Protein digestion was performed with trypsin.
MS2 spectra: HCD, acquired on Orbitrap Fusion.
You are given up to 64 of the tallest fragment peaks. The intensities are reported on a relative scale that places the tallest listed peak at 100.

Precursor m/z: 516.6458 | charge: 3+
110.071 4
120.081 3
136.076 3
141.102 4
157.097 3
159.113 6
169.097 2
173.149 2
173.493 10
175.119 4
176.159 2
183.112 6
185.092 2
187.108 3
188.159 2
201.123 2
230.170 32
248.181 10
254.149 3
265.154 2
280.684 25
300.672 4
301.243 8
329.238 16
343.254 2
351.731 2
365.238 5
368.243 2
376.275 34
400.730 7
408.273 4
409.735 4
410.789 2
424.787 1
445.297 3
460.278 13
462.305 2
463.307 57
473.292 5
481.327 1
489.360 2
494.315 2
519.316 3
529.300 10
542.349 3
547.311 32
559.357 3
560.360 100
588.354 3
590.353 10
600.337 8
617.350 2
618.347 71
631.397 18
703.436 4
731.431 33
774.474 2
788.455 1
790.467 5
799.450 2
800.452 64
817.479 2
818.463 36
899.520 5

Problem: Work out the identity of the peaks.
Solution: 376.275 y1 +K(+229.16) | 463.307 y2 +S | 560.360 y3 +P | 280.684 y3^2 | 631.397 y4 +A | 329.238 b1 +(+229.16)-V | 460.278 b2 +M | 547.311 b3 +S | 618.347 b4 +A | 731.431 b5 +L | 818.463 b6 +S | 445.297 y2-18 | 542.349 y3-18 | 529.300 b3-18 | 600.337 b4-18 | 800.452 b6-18 | 899.520 b7-18 | 301.243 a1 | 519.316 a3 | 590.353 a4 | 703.436 a5 | 790.467 a6 | 141.102 internal AP-28 | 157.097 internal PS-28 | 159.113 internal SV-28 | 169.097 internal AP | 183.112 internal LS-18 | 185.092 internal PS | 187.108 internal SV | 201.123 internal LS | 230.170 intact tag

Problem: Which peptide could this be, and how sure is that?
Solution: (+229.16)-VMSALSVAPSK(+229.16)
Assignment confidence: 99%
Runners-up: -

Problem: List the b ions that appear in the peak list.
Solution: b1, b2, b3, b4, b5 and b6.

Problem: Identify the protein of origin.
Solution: MICOS complex subunit MIC13 (MICOS13, A1XQR7), residues 91 to 101; number of other genes with the same peptide: 1.